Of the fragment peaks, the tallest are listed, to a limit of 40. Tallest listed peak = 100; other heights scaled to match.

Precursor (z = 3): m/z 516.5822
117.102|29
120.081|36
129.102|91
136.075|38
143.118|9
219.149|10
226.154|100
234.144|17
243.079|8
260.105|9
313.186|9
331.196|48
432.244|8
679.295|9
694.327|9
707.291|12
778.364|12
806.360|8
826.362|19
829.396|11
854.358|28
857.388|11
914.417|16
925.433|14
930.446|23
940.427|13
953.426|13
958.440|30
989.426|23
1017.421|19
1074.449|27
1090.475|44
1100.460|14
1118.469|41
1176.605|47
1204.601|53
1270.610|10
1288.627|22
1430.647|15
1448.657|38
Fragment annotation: 234.14 y2, 331.20 y3, 432.24 y4, 1288.63 y11, 1448.66 y12, 260.11 b2, 806.36 b7, 953.43 b8, 313.19 y3-18, 1270.61 y11-18, 1430.65 y12-18, 778.36 a7, 925.43 a8, 120.08 imm F, 136.08 imm Y
Top candidate: VC[+57.0215]GERGFFYTPKS (0.99)
Bond coverage: 7 of 12; Taxon: Mus musculus; Observed mass: 1546.725 Da; Order not fixed by the main ion series: G3-F7, K12-S13

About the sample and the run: The study covers Homo sapiens and Mus musculus. No protease was added before measurement. The instrument used was Q Exactive.